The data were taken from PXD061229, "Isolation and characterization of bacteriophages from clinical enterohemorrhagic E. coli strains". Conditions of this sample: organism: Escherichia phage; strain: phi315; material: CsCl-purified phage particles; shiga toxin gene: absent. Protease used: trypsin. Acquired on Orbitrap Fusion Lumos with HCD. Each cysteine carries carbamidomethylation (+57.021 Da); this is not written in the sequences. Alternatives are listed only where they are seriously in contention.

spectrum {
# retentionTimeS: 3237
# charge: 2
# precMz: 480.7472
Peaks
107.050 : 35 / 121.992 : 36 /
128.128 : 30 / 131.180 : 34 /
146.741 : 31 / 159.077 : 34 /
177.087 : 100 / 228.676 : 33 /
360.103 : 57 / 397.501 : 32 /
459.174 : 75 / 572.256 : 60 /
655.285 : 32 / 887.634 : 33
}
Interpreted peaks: 177.09 y2 +TG, 360.10 b3 +DDE, 459.17 b4 +V, 572.26 b5 +I, 159.08 y2-H2O
Likeliest peptide: DDEVIVLTG
Est. probability: 99%
Molecular formula: C41H69N9O17; Theoretical neutral mass: 959.4811 Da; Intensity explained: 52%; Cleavages seen: 4 of 8; Residues whose order the peaks leave open: D1-E3, V6-L7, T8-G9